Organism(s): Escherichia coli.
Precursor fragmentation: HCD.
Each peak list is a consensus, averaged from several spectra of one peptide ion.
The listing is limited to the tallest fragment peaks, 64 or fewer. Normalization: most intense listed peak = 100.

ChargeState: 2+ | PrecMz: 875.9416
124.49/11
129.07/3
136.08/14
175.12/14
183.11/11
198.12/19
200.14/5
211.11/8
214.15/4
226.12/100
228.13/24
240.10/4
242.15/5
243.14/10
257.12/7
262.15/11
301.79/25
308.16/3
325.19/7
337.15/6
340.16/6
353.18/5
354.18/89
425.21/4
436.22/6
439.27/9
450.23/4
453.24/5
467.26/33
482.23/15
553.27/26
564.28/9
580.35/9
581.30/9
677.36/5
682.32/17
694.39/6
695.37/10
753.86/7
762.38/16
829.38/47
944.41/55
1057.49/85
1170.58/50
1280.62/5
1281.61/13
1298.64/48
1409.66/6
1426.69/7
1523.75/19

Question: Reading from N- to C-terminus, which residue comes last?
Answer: R, arginine.

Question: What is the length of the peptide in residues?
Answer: Length: 15 residues.

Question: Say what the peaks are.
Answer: y1 +R 175.12 | y2 +S 262.15 | y3 +Y 425.21 | y4 +G 482.23 | y5 +A 553.27 | y6 +E 682.32 | y7 +F 829.38 | y8 +D 944.41 | y9 +L 1057.49 | y10 +I 1170.58 | y11 +Q 1298.64 | y12 +Q 1426.69 | y13 +P 1523.75 | y13^2+ 762.38 | b2 +LN 228.13 | b3 +P 325.19 | b4 +Q 453.24 | b5 +Q 581.30 | b6 +I 694.39 | y11-H2O 1280.62 | y11-NH3 1281.61 | y12-NH3 1409.66 | y13-NH3^2+ 753.86 | b2-NH3 211.11 | b3-NH3 308.16 | b4-NH3 436.22 | b5-NH3 564.28 | b6-NH3 677.36 | a2 200.14 | int AG 129.07 | int PQ-CO 198.12 | int QI-CO 214.15 | int PQ 226.12 | int QI 242.15 | int QQ 257.12 | int NPQ 340.16 | int PQQ 354.18 | int PQQI 467.26 | int PQQIL 580.35 | int PQQILD 695.37 | Imm-Y 136.08

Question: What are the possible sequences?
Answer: LNPQQILDFEAGYSR (almost certain)

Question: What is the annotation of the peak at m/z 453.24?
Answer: The identity of the m/z 453.24 peak is b4: the first 4 residues (LNPQ), charge 1+.

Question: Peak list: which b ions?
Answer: b2, b3, b4, b5 and b6.

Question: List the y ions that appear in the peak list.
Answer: y1, y2, y3, y4, y5, y6, y7, y8, y9, y10, y11, y12 and y13.